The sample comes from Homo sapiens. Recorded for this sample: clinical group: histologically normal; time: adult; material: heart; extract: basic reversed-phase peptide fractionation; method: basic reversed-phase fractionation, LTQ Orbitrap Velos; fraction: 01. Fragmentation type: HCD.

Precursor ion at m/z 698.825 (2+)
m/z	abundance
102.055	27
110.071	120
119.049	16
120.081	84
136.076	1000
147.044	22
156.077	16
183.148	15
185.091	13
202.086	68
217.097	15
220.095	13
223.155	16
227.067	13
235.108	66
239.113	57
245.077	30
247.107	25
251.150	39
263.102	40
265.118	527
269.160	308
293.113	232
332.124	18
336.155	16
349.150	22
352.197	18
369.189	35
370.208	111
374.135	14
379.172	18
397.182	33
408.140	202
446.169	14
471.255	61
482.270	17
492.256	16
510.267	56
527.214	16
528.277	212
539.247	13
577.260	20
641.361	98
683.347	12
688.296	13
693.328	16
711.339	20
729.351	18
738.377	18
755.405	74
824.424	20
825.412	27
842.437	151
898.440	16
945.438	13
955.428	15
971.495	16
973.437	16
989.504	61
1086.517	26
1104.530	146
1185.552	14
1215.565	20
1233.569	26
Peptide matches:
1. YEDFSNLGTTHL [confident, 99%]
Mods: none | Molecular formula: C62H89N15O22 | Theoretical neutral mass: 1395.6307 Da | Explained intensity: 88% | Source protein: Cytochrome b-c1 complex subunit 2, mitochondrial (UQCRC2, P22695) | Position in protein: 71-82 | Precursor neutral mass: 1395.635 Da | Stretches of unproven order: H11-L12
Explained peaks: 269.160 y2, 370.208 y3, 471.255 y4, 528.277 y5, 641.361 y6, 755.405 y7, 842.437 y8, 989.504 y9, 1104.530 y10, 1233.569 y11, 293.113 b2, 408.140 b3, 251.150 y2-H2O, 352.197 y3-H2O, 510.267 y5-H2O, 738.377 y7-NH3, 824.424 y8-H2O, 825.412 y8-NH3, 971.495 y9-H2O, 1086.517 y10-H2O, 1215.565 y11-H2O, 265.118 a2, 217.097 internal FS-H2O, 227.067 internal ED-H2O, 235.108 internal FS, 239.113 internal TH, 245.077 internal ED, 263.102 internal DF, 349.150 internal FSN, 397.182 internal GTTH, 102.055 E immonium, 110.071 H immonium, 120.081 F immonium, 136.076 Y immonium